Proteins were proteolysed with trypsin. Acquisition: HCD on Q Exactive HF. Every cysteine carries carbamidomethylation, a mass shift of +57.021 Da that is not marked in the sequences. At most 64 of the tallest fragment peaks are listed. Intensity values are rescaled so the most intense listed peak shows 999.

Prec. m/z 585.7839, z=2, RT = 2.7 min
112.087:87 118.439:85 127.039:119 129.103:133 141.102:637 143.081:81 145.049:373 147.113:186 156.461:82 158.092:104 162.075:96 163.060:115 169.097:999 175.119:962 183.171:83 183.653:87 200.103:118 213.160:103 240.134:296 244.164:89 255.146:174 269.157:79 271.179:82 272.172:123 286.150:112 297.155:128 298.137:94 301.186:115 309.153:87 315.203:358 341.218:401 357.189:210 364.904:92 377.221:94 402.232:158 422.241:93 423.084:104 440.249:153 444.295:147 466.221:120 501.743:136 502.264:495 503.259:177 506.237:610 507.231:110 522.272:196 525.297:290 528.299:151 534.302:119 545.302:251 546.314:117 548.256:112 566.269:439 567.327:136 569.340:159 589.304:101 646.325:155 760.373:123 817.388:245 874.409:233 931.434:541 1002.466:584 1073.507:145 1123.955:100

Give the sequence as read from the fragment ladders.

With m/z 585.7839 and charge 2+, the precursor has a neutral mass of 1169.553 Da.

y fragments, read from the C-terminus, starting with one water and one proton (19.018):
y1 175.119: +156.101 = R
y(n) 589.304: +414.185 = unidentified residues
y(n) 646.325: +57.021 = G
y(n) 760.373: +114.048 = maybe N, or G + G
y(n) 817.388: +57.015 = G
y(n) 874.409: +57.021 = G
y(n) 931.434: +57.025 = G
y(n) 1002.466: +71.032 = A
y(n) 1073.507: +71.041 = A
Whole peptide (MH+) minus the last y ion: 97.05 = P

For the b series, read from the N-terminus and start from a proton (1.007):
b2 169.097: +168.090 = a gap, perhaps A + P
b3 240.134: +71.037 = A
b4 297.155: +57.021 = G

These steps get as far as PAAGGG<114.048>G<414.185>R, leaving the gaps open.

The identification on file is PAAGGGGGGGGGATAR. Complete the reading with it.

GG weighs 114.043, for the gap of 114.048.
GGGATA weighs 414.186, for the gap of 414.185.
Peptide mass: 1169.554 Da (calculated).

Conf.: 0.99
Labelled peaks:
m/z 175.12: y1
m/z 589.30: y7
m/z 646.33: y8
m/z 760.37: y10
m/z 817.39: y11
m/z 874.41: y12
m/z 931.43: y13
m/z 466.22: y13++
m/z 1002.47: y14
m/z 501.74: y14++
m/z 1073.51: y15
m/z 169.10: b2
m/z 240.13: b3
m/z 297.16: b4
m/z 158.09: y1-NH3
m/z 507.23: b8-H2O
m/z 141.10: a2
m/z 143.08: int. AA
m/z 200.10: int. AAG
m/z 112.09: imm. R-NH3